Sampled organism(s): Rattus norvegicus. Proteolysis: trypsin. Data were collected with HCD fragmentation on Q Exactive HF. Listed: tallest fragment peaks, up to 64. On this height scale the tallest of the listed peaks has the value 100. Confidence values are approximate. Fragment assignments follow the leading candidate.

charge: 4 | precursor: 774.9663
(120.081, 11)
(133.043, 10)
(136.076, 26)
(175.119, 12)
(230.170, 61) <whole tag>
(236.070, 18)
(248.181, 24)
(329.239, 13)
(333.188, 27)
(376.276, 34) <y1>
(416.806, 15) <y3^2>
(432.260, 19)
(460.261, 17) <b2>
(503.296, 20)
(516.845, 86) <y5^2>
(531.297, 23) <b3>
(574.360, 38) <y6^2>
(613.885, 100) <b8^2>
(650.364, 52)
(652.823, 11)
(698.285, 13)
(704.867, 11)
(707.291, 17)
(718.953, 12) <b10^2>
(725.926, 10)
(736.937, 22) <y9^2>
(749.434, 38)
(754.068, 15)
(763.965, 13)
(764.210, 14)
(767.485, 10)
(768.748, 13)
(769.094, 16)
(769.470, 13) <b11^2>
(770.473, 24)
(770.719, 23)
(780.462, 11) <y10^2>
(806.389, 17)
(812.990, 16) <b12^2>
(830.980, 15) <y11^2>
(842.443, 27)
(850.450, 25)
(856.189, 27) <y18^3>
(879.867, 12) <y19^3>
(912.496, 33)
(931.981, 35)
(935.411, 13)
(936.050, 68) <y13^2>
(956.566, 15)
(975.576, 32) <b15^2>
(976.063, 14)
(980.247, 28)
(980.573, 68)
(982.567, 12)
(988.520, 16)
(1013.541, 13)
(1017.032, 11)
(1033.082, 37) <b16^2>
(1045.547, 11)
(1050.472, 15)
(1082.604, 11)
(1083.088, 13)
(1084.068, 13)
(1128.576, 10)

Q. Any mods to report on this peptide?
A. Yes. On the peptide: a TMT 6/10/11-plex tag on the N-terminus, a TMT 6/10/11-plex tag on K8, a TMT 6/10/11-plex tag on K20 and a TMT 6/10/11-plex tag on K21.

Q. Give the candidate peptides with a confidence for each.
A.
1) (tmt)-TEAPVAAK(tmt)PLTSPLDDAEVK(tmt)K(tmt) (prob. 99%)
Probably co-isolated: (tmt)-VTM(ox)NDEDM(ox)DTYVFAVGTR/3 at m/z 775.69, with y1 175.12; y3 333.19; y4 432.26; y5 503.30; y6 650.36; y7 749.43; b5 806.39; y8 912.50; y9 1013.54; y10 1128.58